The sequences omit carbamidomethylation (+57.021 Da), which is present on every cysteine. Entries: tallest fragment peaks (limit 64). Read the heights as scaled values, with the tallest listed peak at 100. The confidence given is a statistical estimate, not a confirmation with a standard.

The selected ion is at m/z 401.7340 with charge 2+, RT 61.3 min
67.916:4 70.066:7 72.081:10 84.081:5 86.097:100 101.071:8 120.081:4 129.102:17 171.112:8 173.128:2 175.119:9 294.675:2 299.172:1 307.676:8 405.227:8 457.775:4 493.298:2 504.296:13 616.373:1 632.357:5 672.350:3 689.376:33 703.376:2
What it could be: {"IGQVMVR": "99%"}
PTMs: none | Elemental formula: C34H63N11O9S | Calculated monoisotopic mass: 801.4531 Da | Share of listed intensity explained: 77% | Bonds covered: 5 of 6 | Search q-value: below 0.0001 | Protein's organism: Pseudomonas putida | Order not shown by the fragments: M5-V6
Annotation: 72.08 imm V | 86.10 imm L/I | 101.07 imm Q | 171.11 b(2) | 175.12 y(1) | 299.17 b(3) | 405.23 y(3) | 504.30 y(4) | 632.36 y(5) | 672.35 y(6)-17 | 689.38 y(6)

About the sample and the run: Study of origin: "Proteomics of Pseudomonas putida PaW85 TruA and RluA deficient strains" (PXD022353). Material from Pseudomonas putida KT2440 was analysed. Recorded for this sample: strain: PaW85 (KT2440 isogenic); material: whole cells; genotype: wild type; medium: M9 glucose + casamino acids; time: mid-log phase. Proteins were cut into peptides with trypsin. Instrument = LTQ Orbitrap XL.